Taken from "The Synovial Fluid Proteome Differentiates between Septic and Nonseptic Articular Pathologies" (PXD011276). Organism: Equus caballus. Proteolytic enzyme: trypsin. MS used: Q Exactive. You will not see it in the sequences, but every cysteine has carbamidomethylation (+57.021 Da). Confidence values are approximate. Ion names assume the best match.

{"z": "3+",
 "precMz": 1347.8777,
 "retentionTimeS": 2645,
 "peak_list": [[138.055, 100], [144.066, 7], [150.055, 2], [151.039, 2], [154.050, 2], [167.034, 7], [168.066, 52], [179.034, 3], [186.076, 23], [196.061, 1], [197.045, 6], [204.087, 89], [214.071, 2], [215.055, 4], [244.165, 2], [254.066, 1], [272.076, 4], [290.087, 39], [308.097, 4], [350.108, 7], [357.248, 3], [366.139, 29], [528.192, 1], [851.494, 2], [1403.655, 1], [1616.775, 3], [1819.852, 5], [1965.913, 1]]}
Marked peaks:
y3 357.248
y8 851.494
y13 1403.655
ox HexNAc fragment 138.055
ox HexNAc fragment 144.066
ox HexNAc-2H2O 168.066
ox HexNAc-H2O 186.076
ox HexNAc 204.087
ox NeuGc-H2O 290.087
ox NeuGc 308.097
ox HexHexNAc 366.139
ox Hex2HexNAc 528.192
Y0 1616.775
Y1 1819.852
Y1+Fuc 1965.913
Rank 1: N(+2423.85)VSSMCSPNSPVPIK with an M+1 precursor
Chance of being right: 90%
Theoretical neutral mass: 4039.6165 Da
Matched intensity: 89%
From protein: Ig mu chain C region (IGHM, A0A3Q2H908)
Protein's organism: Equus caballus
Precursor neutral mass: 4040.611 Da (M+1 peak)
Residues the ladder does not order: N1-V2, S3-S7, P8-V12, P13-K15